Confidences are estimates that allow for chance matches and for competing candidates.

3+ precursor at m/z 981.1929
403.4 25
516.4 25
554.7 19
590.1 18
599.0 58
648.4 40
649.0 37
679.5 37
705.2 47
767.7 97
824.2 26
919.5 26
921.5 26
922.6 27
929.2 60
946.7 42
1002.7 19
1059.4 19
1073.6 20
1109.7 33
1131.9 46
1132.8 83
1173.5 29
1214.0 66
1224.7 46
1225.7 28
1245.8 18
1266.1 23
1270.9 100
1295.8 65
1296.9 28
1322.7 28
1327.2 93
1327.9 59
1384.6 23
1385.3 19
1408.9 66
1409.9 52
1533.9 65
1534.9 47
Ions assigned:
mz,ion
403.4,y3 +LDR
516.4,y4 +L
679.5,y5 +Y
921.5,y7 +NQ
1109.7,y9 +ST
1224.7,y10 +D
1533.9,y13 +PVI
767.7,y13^2+
824.2,y14^2+ +L
1266.1,y23^2+
1295.8,b13
648.4,b13^2+
1408.9,b14 +L
705.2,b14^2+
1214.0,b23^2+
1327.2,b25^2+ +LL
1384.6,b26^2+ +D
922.6,b9-NH3
1059.4,y20^2+ or b21-H2O^2+
1225.7,y10 isotope
1296.9,b13 isotope
1409.9,b14 isotope
1534.9,y13 isotope
Sequence: QILGQLD[Carbamidomethyl]GGSVAVLPVIDSTNQYLLDR
Probability: 20%
Lower-ranked matches: [Carbamidomethyl]-QILGQLDGGSVAVLPVIDSTNQYLLDR 15%
Neutral mass: 2940.557 Da

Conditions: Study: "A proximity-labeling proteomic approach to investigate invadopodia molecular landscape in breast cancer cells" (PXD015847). Organism(s): Homo sapiens. Recorded for this sample: strain: MDA-MB-231; material: cells; extract: avidin pulldown of biotinylated proteins. Cleaved with trypsin. Which instrument? LTQ Orbitrap Velos. Fragments were measured at unit resolution, so match them within 0.5 m/z.